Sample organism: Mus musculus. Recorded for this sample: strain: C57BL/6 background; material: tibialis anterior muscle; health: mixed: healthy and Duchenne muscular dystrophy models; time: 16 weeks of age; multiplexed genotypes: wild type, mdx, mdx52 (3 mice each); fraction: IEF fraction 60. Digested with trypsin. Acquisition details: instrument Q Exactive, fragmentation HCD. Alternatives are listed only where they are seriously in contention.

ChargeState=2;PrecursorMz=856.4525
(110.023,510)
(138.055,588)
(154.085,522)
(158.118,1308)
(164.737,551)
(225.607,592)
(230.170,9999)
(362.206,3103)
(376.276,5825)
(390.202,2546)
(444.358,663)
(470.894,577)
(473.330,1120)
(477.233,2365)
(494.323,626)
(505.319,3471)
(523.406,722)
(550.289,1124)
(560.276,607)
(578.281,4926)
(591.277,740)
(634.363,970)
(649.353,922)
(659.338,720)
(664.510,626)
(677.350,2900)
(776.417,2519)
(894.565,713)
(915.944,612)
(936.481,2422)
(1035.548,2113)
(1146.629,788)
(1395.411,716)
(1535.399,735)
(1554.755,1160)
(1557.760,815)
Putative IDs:
#1 [TMT6plex]-C[Carbamidomethyl]STVVSSQEEK[TMT6plex] (0.99)
PTMs: a TMT 6/10/11-plex tag on the N-terminus, carbamidomethylation on C1 and a TMT 6/10/11-plex tag on K11
Chemical formula: C65[13C]8H124N16[15N]2O26S
Calculated monoisotopic mass: 1710.8864 Da
Error: +2.4 ppm
Bond coverage: 8 of 10
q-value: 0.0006
Species: Mus musculus
Precursor neutral mass: 1710.890 Da
Matched peaks: y1 at 376.276, y2 at 505.319, y3 at 634.363, y6 at 936.481, y7 at 1035.548, b1 at 390.202, b2 at 477.233, b3 at 578.281, b4 at 677.350, b5 at 776.417, b3-H2O at 560.276, b4-H2O at 659.338, a1 at 362.206, a3 at 550.289, a4 at 649.353, cleaved tag at 230.170